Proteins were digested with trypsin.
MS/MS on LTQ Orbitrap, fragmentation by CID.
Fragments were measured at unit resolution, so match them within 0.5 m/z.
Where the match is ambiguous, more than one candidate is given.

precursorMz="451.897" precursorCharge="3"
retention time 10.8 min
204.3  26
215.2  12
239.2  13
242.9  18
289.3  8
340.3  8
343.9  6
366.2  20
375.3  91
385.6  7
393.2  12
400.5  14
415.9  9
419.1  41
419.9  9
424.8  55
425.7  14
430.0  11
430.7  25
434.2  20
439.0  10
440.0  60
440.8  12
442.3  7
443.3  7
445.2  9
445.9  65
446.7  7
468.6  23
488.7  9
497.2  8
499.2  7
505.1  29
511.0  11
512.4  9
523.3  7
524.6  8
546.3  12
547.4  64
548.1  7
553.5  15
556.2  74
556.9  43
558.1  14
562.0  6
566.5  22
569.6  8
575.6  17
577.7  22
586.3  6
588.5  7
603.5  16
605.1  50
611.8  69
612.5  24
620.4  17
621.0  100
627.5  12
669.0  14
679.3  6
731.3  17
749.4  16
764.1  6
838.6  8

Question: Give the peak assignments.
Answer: b2 at 242.9; y7++ at 375.3; b4 at 442.3; precursor-H2O+++ at 445.9; y5 at 505.1; b9++ at 511.0; y10++ at 556.2; b10++ at 575.6; b5 at 605.1; y11++ at 621.0; y7 at 749.4

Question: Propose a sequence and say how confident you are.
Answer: IEKAYPM(+15.99)TAEGK (99%)

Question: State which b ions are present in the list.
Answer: b2, b4, b5, b9 and b10.

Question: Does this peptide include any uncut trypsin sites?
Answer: Count: 1. Location: after K3.